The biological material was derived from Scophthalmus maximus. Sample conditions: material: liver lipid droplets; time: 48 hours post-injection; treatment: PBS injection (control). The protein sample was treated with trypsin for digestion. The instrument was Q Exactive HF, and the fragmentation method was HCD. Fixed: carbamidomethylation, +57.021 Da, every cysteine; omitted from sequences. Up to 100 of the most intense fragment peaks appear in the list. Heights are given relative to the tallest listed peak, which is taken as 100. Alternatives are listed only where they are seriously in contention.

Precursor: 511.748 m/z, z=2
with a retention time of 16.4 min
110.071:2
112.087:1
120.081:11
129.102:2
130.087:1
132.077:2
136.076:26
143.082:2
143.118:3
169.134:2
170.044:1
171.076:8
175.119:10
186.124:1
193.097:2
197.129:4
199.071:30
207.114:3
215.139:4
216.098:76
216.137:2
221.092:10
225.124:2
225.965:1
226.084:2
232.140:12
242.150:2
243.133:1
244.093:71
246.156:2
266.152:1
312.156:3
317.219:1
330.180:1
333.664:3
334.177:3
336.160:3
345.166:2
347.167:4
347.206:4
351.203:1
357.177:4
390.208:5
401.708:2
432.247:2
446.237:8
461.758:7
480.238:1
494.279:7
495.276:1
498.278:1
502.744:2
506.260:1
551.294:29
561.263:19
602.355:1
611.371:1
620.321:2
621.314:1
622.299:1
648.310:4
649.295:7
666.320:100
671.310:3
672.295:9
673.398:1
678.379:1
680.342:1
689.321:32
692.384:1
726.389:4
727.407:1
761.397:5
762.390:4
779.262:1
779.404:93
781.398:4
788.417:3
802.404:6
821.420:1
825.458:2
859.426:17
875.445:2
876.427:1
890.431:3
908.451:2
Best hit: YGIQDVDGR
Estimated probability: 99%
Mods: none
Bonds covered: 8 of 8
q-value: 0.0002
Precursor neutral mass: 1021.481 Da
Residues whose order the peaks leave open: none
Peak assignments:
112.087 → imm R-NH3
136.076 → imm Y
175.119 → y1+
193.097 → a2+
221.092 → b2+
232.140 → y2+
334.177 → b3+
336.160 → y6-H2O++
345.166 → y6++
347.167 → y3+
357.177 → internal IQD
401.708 → y7++
446.237 → y4+
502.744 → precursor-H2O++
561.263 → y5+
671.310 → y6-H2O+
672.295 → y6-NH3+
689.321 → y6+
802.404 → y7+
859.426 → y8+